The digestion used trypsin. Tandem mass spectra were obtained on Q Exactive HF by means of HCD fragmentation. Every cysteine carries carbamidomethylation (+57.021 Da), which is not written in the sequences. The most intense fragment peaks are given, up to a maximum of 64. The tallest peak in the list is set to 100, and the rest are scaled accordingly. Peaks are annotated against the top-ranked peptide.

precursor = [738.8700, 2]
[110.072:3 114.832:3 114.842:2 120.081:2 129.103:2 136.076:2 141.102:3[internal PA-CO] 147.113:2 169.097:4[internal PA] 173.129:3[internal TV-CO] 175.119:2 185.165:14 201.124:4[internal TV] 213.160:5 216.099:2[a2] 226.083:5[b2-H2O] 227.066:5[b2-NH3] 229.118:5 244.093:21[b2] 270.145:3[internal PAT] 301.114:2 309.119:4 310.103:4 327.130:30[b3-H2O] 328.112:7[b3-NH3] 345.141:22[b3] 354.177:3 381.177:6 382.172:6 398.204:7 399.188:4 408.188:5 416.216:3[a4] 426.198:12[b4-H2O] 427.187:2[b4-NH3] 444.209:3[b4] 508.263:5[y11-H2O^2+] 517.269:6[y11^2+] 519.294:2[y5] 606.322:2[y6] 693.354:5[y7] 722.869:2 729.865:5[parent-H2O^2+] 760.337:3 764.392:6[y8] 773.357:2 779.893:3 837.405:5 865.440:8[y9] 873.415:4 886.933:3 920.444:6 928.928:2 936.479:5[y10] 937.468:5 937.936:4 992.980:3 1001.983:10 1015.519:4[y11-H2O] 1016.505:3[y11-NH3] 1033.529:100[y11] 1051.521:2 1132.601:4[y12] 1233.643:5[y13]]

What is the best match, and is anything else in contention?
1. QDTVPATASSSGSRL [confident]

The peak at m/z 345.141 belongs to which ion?
Assignment for m/z 345.141: b3, i.e. the first 3 residues (QDT), charge 1+.

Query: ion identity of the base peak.
For m/z 1033.529, the assignment is y11: the last 11 residues (PATASSSGSRL), charge 1+.